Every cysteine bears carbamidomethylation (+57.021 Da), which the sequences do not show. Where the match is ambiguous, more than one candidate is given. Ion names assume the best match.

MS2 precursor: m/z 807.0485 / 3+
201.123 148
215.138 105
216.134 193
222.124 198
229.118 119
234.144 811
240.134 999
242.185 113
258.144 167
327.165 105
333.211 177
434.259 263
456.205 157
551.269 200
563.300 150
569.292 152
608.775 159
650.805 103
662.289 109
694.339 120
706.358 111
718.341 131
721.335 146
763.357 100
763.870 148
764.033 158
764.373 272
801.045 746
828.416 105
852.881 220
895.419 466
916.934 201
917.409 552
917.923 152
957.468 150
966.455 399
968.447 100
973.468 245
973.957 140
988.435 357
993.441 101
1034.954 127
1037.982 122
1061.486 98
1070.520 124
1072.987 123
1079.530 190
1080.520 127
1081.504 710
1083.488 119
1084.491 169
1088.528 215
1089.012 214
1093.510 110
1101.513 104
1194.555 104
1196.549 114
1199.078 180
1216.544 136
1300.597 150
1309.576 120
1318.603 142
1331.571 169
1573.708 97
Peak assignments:
y2+: 234.144
y3+: 333.211
y4+: 434.259
y8+: 917.409
y9+: 988.435
y10+: 1101.513
y10++: 551.269
y11+: 1216.544
y11++: 608.775
y12+: 1331.571
y14+: 1573.708
y15++: 852.881
y16++: 916.934
y17++: 973.468
y18++: 1037.982
y19++: 1081.504
y19+++: 721.335
y20+++: 764.033
b2+: 258.144
b11+: 1318.603
b16++: 917.923
b17++: 993.441
b19++: 1093.510
y2-H2O+: 216.134
y10-NH3+: 1084.491
y19-NH3++: 1072.987
b2-H2O+: 240.134
b3-H2O+: 327.165
b4-H2O+: 456.205
b5-H2O+: 569.292
b7-H2O+: 828.416
b8-H2O+: 957.468
b11-H2O+: 1300.597
b11-H2O++: 650.805
b18-H2O++: 1034.954
parent-H2O+++: 801.045
internal TV: 201.123
internal ID: 229.118
internal LK: 242.185
y20+++ isotope: 764.373
Call: EKSELKMEIDDLASNMETVSK with a sodium ion in place of a proton (+21.982 Da); the site is not settled
Chance of being right: 0.90

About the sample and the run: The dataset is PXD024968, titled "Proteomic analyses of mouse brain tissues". Sample species: Mus musculus. The digestion used trypsin. Fragmentation: HCD; instrument: Q Exactive HF.